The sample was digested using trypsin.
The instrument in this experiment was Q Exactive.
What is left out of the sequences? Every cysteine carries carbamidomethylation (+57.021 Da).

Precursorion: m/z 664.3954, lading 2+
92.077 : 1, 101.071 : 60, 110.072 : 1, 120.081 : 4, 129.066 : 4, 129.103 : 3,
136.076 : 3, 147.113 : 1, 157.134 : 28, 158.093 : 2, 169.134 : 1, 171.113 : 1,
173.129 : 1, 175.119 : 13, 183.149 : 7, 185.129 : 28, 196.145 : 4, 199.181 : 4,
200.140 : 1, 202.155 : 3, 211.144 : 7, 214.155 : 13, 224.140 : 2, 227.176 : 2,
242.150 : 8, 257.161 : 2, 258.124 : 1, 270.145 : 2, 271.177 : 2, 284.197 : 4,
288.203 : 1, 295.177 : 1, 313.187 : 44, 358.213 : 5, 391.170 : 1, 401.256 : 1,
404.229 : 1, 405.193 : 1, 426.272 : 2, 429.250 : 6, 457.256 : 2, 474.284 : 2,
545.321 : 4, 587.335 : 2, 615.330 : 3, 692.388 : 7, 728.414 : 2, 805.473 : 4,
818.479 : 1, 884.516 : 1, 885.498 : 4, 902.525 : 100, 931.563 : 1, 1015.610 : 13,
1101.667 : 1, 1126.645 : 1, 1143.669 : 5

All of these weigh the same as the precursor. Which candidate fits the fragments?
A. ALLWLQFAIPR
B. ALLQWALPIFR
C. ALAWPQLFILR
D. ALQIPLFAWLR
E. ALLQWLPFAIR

D; ALQIPLFAWLR. b and y ions that find a matching peak: 3 for A, 5 for B, 4 for C, 12 for D and 6 for E.

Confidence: 0.99
Peak assignments: 101.071 (Imm-Q), 120.081 (Imm-F), 157.134 (a2), 158.093 (y1-NH3), 175.119 (y1), 183.149 (IP-CO internal), 185.129 (b2), 211.144 (IP internal), 214.155 (LQ-CO internal), 242.150 (LQ internal), 258.124 (AW internal), 271.177 (y2-NH3), 288.203 (y2), 295.177 (b3-H2O), 313.187 (b3), 358.213 (PLF internal), 405.193 (FAW internal), 426.272 (b4), 429.250 (PLFA internal), 457.256 (y3-NH3), 474.284 (y3), 545.321 (y4), 615.330 (PLFAW internal), 692.388 (y5), 728.414 (PLFAWL internal), 805.473 (y6), 885.498 (y7-NH3), 902.525 (y7), 1015.610 (y8), 1126.645 (y9-NH3), 1143.669 (y9)